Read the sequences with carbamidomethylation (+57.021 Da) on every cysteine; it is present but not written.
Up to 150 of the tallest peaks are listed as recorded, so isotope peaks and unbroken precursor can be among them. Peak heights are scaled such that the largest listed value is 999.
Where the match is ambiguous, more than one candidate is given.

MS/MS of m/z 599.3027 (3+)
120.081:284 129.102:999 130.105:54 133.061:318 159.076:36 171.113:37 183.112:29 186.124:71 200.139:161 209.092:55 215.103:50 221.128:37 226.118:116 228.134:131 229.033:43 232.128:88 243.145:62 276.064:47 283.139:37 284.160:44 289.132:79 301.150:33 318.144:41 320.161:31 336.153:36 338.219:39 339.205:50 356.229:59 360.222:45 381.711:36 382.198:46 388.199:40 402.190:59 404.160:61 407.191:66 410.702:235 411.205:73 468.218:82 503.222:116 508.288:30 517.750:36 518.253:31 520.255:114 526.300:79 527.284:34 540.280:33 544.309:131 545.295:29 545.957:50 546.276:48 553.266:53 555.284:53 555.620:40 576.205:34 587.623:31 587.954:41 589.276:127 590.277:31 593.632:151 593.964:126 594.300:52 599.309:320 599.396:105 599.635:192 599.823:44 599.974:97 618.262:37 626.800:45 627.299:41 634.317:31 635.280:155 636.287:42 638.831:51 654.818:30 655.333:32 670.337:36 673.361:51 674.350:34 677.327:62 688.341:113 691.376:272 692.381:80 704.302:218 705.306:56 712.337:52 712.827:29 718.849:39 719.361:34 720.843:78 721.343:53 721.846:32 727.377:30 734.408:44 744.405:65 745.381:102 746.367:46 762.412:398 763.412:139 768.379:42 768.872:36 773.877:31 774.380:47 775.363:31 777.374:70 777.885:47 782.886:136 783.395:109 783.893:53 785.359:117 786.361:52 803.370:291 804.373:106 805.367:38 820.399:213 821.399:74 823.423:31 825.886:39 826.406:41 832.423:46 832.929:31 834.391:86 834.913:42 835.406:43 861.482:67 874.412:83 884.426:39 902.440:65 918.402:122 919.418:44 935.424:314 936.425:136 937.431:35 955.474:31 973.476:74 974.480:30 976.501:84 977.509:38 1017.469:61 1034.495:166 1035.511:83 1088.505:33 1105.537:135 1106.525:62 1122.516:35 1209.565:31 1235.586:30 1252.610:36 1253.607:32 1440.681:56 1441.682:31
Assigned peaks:
mz,ion
133.061,y1 +N
232.128,y2 +V
360.222,y3 +K
520.255,y4 +C
635.280,y5 +D
318.144,y5++
382.198,y6++ +K
820.399,y7 +G
410.702,y7++
935.424,y8 +D
468.218,y8++
1034.495,y9 +V
517.750,y9++
1105.537,y10 +A
553.266,y10++
1252.610,y11 +F
626.800,y11++
677.327,y12++ +T
1440.681,y13 +S
720.843,y13++
777.374,y14++ +L
243.145,b2 +KN
356.229,b3 +L
544.309,b5 +ST
691.376,b6 +F
762.412,b7 +A
381.711,b7++
861.482,b8 +V
976.501,b9 +D
638.831,b12++ +GKD
718.849,b13++ +C
782.886,b14++ +K
832.423,b15++ +V
215.103,y2-NH3
503.222,y4-NH3
618.262,y5-NH3
803.370,y7-NH3
402.190,y7-NH3++
918.402,y8-NH3
1017.469,y9-NH3
1088.505,y10-NH3
1235.586,y11-NH3
712.337,y13-NH3++
768.379,y14-H2O++
825.886,y15-NH3++
226.118,b2-NH3
338.219,b3-H2O
339.205,b3-NH3
526.300,b5-H2O
527.284,b5-NH3
673.361,b6-H2O
674.350,b6-NH3
744.405,b7-H2O
745.381,b7-NH3
773.877,b14-H2O++
774.380,b14-NH3++
823.423,b15-H2O++
593.632,precursor-NH3+++
599.309,precursor+++
171.113,int(AV)
186.124,int(GK)
200.139,int(NL-CO)
228.134,int(NL)
276.064,int(DC)
289.132,int(CK)
301.150,int(DGK)
320.161,int(TFA)
336.153,int(STF)
388.199,int(CKV)
404.160,int(KDC)
407.191,int(STFA)
120.081,imm. F
411.205,y7++ isotope
518.253,y9++ isotope
593.964,precursor-NH3+++ isotope
594.300,precursor-NH3+++ 2nd isotope
627.299,y11++ isotope
636.287,y5 isotope
692.381,b6 isotope
721.343,y13++ isotope
721.846,y13++ 2nd isotope
763.412,b7 isotope
783.395,b14++ isotope
783.893,b14++ 2nd isotope
804.373,y7-NH3 isotope
821.399,y7 isotope
832.929,b15++ isotope
936.425,y8 isotope
937.431,y8 2nd isotope
977.509,b9 isotope
1253.607,y11 isotope
1441.682,y13 isotope
Candidate peptides:
  KNLSTFAVDGKDCKVN | 99%
Mods: only the fixed ones
Calculated monoisotopic mass: 1794.8934 Da
Error: -4.0 ppm
Matched intensity: 67%
Cleavages seen: 14 of 15
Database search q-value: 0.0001
Protein match: Glutamine amidotransferase-like class 1 domain-containing protein 3, mitochondrial (GATD3, P0DPI2)
Protein positions: 141-156
Protein's organism: Homo sapiens
Precursor neutral mass: 1794.886 Da
Order not shown by the fragments: K1-N2

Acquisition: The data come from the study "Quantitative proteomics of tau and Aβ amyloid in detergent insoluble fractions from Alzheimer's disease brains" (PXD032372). The biological source of the sample is Homo sapiens. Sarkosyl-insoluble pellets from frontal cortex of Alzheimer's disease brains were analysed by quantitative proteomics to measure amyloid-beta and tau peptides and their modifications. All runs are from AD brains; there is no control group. Conditions of this sample: material: frontal cortex; clinical group: Alzheimer's disease. The protease here was Lys-N. Spectra from Orbitrap Eclipse, fragmentation method HCD.